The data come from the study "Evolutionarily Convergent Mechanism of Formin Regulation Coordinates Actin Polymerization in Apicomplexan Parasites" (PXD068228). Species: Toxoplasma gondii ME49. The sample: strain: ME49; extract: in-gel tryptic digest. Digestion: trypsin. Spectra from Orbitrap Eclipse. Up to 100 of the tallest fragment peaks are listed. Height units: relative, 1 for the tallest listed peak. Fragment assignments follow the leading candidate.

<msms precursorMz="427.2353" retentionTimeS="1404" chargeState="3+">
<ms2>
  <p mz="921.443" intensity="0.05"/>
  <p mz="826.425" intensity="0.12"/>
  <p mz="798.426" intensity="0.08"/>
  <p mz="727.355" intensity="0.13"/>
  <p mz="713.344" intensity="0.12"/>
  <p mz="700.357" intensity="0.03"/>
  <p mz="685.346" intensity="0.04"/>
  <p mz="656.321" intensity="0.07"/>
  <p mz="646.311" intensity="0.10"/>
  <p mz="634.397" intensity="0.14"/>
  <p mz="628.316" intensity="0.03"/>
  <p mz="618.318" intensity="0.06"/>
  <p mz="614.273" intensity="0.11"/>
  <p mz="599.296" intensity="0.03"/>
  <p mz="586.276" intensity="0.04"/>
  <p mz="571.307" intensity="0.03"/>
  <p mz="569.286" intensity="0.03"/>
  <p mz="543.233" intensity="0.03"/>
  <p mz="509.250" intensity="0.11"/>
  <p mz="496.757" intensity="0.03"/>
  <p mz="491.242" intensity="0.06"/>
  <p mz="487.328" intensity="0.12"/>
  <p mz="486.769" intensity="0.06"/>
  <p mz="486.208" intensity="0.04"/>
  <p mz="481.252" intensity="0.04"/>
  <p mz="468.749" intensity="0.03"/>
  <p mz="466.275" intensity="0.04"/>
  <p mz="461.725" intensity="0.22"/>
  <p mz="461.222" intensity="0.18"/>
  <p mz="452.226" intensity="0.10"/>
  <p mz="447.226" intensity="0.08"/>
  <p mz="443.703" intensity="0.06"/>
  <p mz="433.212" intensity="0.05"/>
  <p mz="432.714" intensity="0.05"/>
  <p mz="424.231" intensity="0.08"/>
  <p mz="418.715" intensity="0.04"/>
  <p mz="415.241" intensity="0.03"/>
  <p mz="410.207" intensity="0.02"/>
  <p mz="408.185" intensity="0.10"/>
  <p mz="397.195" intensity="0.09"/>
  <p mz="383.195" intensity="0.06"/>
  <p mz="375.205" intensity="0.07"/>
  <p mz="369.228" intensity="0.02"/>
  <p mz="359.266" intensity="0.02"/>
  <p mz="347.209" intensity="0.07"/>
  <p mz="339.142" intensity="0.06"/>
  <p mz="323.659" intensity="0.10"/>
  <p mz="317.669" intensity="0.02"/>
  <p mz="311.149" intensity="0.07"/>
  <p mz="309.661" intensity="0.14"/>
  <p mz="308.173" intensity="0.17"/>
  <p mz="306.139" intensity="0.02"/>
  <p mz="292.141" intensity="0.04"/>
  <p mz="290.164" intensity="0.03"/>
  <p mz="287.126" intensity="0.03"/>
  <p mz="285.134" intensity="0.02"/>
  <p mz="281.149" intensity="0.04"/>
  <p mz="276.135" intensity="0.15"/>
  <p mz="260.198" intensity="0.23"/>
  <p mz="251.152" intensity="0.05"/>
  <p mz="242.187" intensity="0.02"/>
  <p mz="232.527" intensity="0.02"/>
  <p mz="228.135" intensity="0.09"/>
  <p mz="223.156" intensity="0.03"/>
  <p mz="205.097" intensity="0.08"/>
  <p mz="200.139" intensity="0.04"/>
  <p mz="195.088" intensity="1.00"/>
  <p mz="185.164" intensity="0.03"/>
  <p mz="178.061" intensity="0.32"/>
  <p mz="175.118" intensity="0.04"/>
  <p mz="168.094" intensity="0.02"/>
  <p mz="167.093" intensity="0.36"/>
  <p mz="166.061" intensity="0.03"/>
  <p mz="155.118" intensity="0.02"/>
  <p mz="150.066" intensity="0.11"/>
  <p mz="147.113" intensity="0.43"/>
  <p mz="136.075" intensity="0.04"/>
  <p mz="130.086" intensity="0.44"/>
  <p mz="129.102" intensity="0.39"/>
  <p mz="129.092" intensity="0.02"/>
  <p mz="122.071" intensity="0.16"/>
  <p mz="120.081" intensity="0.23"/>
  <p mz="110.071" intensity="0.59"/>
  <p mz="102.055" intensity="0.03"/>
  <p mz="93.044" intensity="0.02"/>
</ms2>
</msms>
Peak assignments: 147.113 y1 | 260.198 y2 | 359.266 y3 | 487.328 y5 | 634.397 y6 | 486.769 y10^2 | 195.088 b2 | 308.173 b3 | 452.226 b5 | 509.250 b6 | 646.311 b7 | 323.659 b7^2 | 397.195 b8^2 | 921.443 b10 | 461.222 b10^2 | 129.102 y1-H2O | 130.086 y1-NH3 | 242.187 y2-H2O | 290.164 b3-H2O | 491.242 b6-H2O | 167.093 a2 | 424.231 a5 | 481.252 a6 | 618.318 a7 | 205.097 internal FG | 223.156 internal HL-CO | 228.135 internal GAV | 251.152 internal HL | 276.135 internal FGA | 285.134 internal HF | 339.142 internal GSGH | 375.205 internal FGAV | 110.071 imm H | 120.081 imm F | 168.094 a2 iso1
Top candidate: GHLGSGHFGAVIK 0.99
Mass error: +0.6 ppm | Share of listed intensity explained: 65% | Bond coverage: 9 of 12 | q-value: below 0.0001 | Protein: non-specific serine/threonine protein kinase (ROP16, A0A125YY08) | Organism: Toxoplasma gondii | Measured neutral mass: 1278.684 Da | Residues whose order the peaks leave open: G1-H2, G4-S5, G9-A10